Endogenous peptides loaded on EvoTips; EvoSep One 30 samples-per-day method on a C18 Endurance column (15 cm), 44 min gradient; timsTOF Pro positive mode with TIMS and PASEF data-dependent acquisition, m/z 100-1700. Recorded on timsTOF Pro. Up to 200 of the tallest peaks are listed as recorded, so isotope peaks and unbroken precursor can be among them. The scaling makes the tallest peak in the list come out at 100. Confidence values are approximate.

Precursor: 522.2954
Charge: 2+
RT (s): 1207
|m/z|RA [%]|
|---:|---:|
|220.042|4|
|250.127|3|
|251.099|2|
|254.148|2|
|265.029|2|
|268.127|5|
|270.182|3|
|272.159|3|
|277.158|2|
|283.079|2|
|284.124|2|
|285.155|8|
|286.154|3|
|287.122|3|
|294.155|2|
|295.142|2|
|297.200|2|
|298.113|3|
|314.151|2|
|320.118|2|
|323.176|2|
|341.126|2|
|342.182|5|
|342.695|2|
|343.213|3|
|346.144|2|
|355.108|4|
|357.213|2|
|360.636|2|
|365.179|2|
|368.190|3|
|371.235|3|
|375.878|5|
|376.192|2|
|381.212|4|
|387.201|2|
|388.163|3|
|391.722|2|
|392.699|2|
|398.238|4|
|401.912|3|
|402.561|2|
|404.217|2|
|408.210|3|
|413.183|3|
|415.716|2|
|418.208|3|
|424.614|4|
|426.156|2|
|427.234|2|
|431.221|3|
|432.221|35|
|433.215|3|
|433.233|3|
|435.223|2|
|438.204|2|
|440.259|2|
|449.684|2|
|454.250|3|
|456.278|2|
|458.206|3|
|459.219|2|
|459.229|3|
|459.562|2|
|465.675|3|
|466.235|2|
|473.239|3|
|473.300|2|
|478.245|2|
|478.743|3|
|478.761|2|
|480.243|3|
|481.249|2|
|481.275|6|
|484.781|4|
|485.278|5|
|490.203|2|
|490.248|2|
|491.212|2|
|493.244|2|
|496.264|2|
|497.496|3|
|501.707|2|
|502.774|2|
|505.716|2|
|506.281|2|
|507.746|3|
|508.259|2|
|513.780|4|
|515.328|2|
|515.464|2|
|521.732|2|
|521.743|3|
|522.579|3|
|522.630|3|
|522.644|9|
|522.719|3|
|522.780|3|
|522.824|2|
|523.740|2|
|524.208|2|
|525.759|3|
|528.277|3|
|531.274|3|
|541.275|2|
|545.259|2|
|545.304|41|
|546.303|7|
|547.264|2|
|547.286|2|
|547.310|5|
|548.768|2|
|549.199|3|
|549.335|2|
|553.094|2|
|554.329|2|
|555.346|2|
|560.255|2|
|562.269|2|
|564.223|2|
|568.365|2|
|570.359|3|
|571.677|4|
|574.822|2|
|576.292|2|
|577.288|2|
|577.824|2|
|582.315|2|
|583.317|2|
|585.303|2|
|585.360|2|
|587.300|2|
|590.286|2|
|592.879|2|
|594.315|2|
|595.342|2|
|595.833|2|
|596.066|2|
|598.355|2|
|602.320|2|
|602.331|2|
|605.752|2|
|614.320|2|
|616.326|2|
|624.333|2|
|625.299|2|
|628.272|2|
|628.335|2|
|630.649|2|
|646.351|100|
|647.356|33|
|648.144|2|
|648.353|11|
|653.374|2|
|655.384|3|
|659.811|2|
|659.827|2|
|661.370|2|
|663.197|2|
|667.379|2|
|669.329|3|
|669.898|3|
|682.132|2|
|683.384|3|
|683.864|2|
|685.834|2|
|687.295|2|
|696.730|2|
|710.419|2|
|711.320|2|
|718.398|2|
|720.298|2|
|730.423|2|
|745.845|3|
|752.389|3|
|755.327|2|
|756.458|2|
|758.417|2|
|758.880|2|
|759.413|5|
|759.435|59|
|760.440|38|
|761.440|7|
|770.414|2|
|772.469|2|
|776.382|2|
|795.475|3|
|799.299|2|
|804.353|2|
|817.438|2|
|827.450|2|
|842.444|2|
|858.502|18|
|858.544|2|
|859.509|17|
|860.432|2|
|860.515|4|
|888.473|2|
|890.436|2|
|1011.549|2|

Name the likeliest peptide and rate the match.
GQVITIGAER [99%]

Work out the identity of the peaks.
int. TIG-H2O at 254.148; b3-NH3 at 268.127; int. TIG at 272.159; b3 at 285.155; y2-H2O at 286.154; b4-NH3 at 381.212; b4 at 398.238; y4 at 432.221; b5-H2O at 481.275; y9-H2O 2+ at 484.781; p-NH3 2+ at 513.780; y5-NH3 at 528.277; y5 at 545.304; y5 isotope at 546.303; y5 2nd isotope at 547.310; b6-NH3 at 595.342; y6-H2O at 628.335; y6 at 646.351; y6 isotope at 647.356; y6 2nd isotope at 648.353; y7 at 759.435; y7 isotope at 760.440; y7 2nd isotope at 761.440; y8 at 858.502; y8 isotope at 859.509; y8 2nd isotope at 860.515

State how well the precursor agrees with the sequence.
Calculation gives m/z 522.2958, hence an error of -0.8 ppm.

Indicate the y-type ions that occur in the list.
y4, y5, y6, y7 and y8.